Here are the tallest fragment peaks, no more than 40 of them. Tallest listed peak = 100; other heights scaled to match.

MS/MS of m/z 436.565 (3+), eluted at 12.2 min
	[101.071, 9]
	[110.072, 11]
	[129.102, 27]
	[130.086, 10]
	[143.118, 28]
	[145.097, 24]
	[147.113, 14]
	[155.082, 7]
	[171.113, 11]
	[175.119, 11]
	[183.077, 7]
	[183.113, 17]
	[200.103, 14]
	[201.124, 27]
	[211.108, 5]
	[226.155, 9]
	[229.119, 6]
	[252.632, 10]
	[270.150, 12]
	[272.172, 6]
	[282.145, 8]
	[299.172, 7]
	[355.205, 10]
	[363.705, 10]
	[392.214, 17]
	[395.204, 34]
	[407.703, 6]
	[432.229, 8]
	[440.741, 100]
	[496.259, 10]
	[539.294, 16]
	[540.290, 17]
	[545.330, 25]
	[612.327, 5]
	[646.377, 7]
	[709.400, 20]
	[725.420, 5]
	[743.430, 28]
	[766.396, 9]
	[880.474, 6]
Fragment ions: 175.119 y1, 272.172 y2, 363.705 y6++, 392.214 y7++, 880.474 y8, 440.741 y8++, 540.290 y10++, 229.119 b2, 612.327 y5-NH3, 766.396 y7-NH3, 432.229 y8-NH3++, 496.259 y9-NH3++, 211.108 b2-H2O, 282.145 b3-H2O, 201.124 a2, 299.172 internal-VAQ, 101.071 Q immonium
First choice: EVAQPGPSNRPR (firm, 99%)
Molecular formula: C54H90N20O18 | Matched intensity: 42% | Cleavages seen: 6 of 11 | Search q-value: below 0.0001 | Organism: Homo sapiens | Measured neutral mass: 1306.673 Da | Cleavage: one end was not made by the enzyme

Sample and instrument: The sample was prepared from Homo sapiens. Sample details: material: brain microvessels; extract: tryptic peptides (FASP). The digesting enzyme was trypsin. Instrument: Q Exactive HF, HCD.